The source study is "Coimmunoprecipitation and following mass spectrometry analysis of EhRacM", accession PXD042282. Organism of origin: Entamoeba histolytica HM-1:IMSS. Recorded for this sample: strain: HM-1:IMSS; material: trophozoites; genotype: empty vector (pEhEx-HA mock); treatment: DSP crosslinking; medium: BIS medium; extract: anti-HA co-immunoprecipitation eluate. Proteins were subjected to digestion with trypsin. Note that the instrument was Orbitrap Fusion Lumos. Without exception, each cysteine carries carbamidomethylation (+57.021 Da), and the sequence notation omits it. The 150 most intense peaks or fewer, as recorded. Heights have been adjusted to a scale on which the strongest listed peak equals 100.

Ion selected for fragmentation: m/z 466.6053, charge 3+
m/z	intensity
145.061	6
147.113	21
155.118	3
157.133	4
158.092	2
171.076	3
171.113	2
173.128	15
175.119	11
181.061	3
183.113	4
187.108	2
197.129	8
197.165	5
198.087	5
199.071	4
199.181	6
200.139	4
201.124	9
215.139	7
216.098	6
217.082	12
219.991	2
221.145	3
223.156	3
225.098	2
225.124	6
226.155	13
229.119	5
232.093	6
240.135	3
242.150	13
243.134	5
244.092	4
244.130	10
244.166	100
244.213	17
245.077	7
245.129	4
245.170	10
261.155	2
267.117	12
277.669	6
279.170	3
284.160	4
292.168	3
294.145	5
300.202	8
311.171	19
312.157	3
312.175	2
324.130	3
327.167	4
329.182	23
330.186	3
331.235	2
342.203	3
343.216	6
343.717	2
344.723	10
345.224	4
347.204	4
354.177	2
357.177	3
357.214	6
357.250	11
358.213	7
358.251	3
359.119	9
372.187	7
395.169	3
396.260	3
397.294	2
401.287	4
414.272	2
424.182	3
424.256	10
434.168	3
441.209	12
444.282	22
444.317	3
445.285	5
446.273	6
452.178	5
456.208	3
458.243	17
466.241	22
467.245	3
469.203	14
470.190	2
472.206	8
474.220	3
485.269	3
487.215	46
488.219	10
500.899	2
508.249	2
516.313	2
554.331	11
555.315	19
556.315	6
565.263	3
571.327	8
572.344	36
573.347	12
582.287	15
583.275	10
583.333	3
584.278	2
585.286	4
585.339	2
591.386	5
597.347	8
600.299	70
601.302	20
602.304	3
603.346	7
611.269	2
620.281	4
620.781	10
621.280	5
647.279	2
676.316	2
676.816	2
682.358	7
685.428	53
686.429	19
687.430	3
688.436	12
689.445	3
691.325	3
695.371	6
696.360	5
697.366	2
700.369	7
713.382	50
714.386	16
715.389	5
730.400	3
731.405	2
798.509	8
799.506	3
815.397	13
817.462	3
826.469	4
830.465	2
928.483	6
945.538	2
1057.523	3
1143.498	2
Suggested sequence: KDQDLIIQSLPK
ID confidence: firm, 99%
Other candidates: n/a
Chemical formula: C62H108N16O20
Calculated mass: 1396.7926 Da
Precursor mass error: +1.1 ppm
Explained intensity: 62%
Bonds covered: 10 of 11
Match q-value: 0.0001
From protein: UDP-glucose:glycoprotein glucosyltransferase, putative (EHI_015280, C4M0W6)
Protein positions: 822-833
Protein's organism: Entamoeba histolytica
Precursor neutral mass: 1396.794 Da
Fragment matches: 147.11 [y1] | 244.17 [y2] | 357.25 [y3] | 444.28 [y4] | 572.34 [y5] | 685.43 [y6] | 343.22 [y6^2] | 798.51 [y7] | 244.13 [b2] | 372.19 [b3] | 487.22 [b4] | 600.30 [b5] | 713.38 [b6] | 826.47 [b7] | 226.16 [y2-H2O] | 554.33 [y5-H2O] | 555.32 [y5-NH3] | 277.67 [y5-H2O^2] | 354.18 [b3-H2O] | 469.20 [b4-H2O] | 470.19 [b4-NH3] | 582.29 [b5-H2O] | 583.28 [b5-NH3] | 695.37 [b6-H2O] | 696.36 [b6-NH3] | 173.13 [SL-CO internal] | 183.11 [SL-H2O internal] | 198.09 [QS-H2O internal] | 201.12 [SL internal] | 216.10 [QS internal] | 229.12 [DL internal] | 242.15 [IQ internal] | 244.09 [DQ internal] | 311.17 [IQS-H2O internal] | 329.18 [IQS internal] | 342.20 [DLI internal] | 357.18 [QDL internal] | 359.12 [DQD internal] | 472.21 [DQDL internal] | 312.18 [IQS-H2O internal isotope] | 330.19 [IQS internal isotope] | 343.72 [y6^2 isotope] | 358.25 [y3 isotope] | 445.29 [y4 isotope] | 488.22 [b4 isotope] | 556.32 [y5-NH3 isotope] | 573.35 [y5 isotope] | 584.28 [b5-NH3 isotope] | 601.30 [b5 isotope] | 602.30 [b5 2nd isotope] | 686.43 [y6 isotope] | 687.43 [y6 2nd isotope] | 697.37 [b6-NH3 isotope] | 714.39 [b6 isotope] | 715.39 [b6 2nd isotope] | 799.51 [y7 isotope]